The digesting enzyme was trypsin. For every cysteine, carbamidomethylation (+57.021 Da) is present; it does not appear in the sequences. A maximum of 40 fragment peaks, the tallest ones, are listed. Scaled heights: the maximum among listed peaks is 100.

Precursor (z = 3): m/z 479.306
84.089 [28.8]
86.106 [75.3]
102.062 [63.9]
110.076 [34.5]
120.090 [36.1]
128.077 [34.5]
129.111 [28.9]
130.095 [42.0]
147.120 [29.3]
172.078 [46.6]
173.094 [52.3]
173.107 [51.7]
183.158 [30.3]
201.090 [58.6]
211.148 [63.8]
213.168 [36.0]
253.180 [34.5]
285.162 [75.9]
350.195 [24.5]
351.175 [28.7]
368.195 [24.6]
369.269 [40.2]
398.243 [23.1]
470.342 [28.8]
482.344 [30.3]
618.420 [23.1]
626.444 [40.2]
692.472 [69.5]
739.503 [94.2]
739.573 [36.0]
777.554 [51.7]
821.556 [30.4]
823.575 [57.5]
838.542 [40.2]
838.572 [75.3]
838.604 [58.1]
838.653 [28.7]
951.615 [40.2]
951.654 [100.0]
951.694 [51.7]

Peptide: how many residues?
A total of 13 residues.

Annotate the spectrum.
y1 +K (147.120), y4 +PLI (470.342), y5 +R (626.444), y6 +I (739.503), y7 +V (838.572), y8 +L (951.654), y11^2 +NGL (618.420), b2 +AE (201.090), y7-17 (821.556), a2 (173.094), NGL internal (285.162), VIR internal (369.269), NGLL internal (398.243), LVIR internal (482.344)

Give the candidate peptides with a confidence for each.
AENGLLVIRPLIK
Confidence in the match: 0.99

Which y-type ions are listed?
y1, y4, y5, y6, y7, y8 and y11.

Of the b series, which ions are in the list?
b2.

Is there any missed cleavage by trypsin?
None were missed.